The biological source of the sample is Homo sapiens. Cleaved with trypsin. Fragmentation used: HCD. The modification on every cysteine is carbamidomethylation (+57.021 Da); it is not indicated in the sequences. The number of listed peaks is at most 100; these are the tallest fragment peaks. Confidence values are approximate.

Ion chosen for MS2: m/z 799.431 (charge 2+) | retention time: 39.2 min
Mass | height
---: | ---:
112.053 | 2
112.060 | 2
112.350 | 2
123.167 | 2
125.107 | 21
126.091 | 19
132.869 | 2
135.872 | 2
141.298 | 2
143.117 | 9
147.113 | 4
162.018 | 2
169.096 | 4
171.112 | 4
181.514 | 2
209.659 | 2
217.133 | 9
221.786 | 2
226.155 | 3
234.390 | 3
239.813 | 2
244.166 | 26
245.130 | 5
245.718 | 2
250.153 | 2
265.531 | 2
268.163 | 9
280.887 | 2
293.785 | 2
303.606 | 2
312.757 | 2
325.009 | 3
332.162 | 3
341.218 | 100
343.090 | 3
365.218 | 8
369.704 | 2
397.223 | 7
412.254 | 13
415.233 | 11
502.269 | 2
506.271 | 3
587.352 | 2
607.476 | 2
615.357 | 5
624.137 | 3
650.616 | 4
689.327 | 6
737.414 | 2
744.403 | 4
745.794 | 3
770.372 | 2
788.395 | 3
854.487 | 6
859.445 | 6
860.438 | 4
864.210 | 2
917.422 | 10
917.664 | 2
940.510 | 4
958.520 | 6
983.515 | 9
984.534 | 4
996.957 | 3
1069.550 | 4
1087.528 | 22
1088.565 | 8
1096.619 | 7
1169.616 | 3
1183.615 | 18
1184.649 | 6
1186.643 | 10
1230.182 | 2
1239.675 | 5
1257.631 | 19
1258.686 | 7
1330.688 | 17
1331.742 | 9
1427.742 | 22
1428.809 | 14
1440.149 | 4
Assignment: (ac)-KPFSIEDVEVAPPK
Confidence: very high
Molecular formula: C74H116N16O23
Calculated monoisotopic mass: 1596.8399 Da
Intensity explained: 58%
Cleavages seen: 11 of 13
Source protein: All-trans-retinol dehydrogenase [NAD(+)] ADH1B (ADH1B, P00325)
Position in protein: 20-33
Species: Homo sapiens
Observed mass: 1596.847 Da
What each peak is: y1 at 147.113; y2 at 244.166; y3 at 341.218; y4 at 412.254; y9 at 983.515; y11 at 1183.615; y12 at 1330.688; y13 at 1427.742; b1 at 171.112; b2 at 268.163; b3 at 415.233; b4 at 502.269; b5 at 615.357; b6 at 744.403; b9 at 1087.528; b11 at 1257.631; y2-H2O at 226.155; b2-H2O at 250.153; b3-H2O at 397.223; a1 at 143.117; a5 at 587.352; internal-AP at 169.096; internal-PF-CO at 217.133; internal-PF at 245.130; internal-PFS at 332.162; internal-VAPP at 365.218